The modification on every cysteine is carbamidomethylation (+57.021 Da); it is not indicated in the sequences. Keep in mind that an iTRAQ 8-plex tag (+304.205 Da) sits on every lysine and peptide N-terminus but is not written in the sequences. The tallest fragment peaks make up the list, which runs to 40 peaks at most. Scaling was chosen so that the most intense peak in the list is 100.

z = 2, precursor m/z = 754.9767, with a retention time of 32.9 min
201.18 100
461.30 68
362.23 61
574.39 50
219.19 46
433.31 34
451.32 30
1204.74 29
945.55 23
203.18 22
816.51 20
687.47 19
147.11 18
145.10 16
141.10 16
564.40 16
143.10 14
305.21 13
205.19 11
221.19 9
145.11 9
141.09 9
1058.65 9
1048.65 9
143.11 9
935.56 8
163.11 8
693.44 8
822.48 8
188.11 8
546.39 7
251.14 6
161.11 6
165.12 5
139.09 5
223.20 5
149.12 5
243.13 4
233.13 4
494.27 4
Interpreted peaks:
* 451.32 = y1 +K
* 564.40 = y2 +L
* 693.44 = y3 +E
* 822.48 = y4 +E
* 935.56 = y5 +L
* 1048.65 = y6 +I
* 362.23 = b1 +G
* 461.30 = b2 +V
* 574.39 = b3 +I
* 687.47 = b4 +L
* 816.51 = b5 +E
* 945.55 = b6 +E
* 1058.65 = b7 +L
* 433.31 = a2
* 546.39 = a3
* 243.13 = int(LE)
* 305.21 = whole tag
Top hit: GVILEELK 99%
Mods: only the fixed ones | Formula: C55[13C]14H121N15[15N]2O19 | Theoretical neutral mass: 1507.9435 Da | Matched intensity: 52% | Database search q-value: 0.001 | Protein match: Large ribosomal subunit protein uL10 (rplJ, B0JTA6) | Location: 9-16 | Protein's organism: Microcystis aeruginosa | Neutral mass: 1507.939 Da

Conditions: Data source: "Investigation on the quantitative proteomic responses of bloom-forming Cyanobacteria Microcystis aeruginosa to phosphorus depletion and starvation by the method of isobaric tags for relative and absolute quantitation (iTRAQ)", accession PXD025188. The sample material stems from Microcystis aeruginosa. The study asks how phosphorus limitation changes the proteome of the bloom-forming cyanobacterium Microcystis aeruginosa FACHB-905 and its microcystin production. Cultures were grown for 7 days at 5.4, 0.054 or 0 mg/L phosphorus, and biological replicates were combined in one 8-plex iTRAQ experiment. The runs are the 15 SCX fractions of that single labelled mixture. Conditions of this sample: strain: FACHB-905; material: cells; medium: BG-11 with varied phosphorus; time: 7 days; mixed conditions: phosphorus 5.4 mg/L (2 replicates), 0.054 mg/L (3 replicates), 0 mg/L (3 replicates); fraction: SCX fraction 6. Proteolytic enzyme: trypsin. The fragmentation method was HCD, and the measurements were made on Q Exactive HF.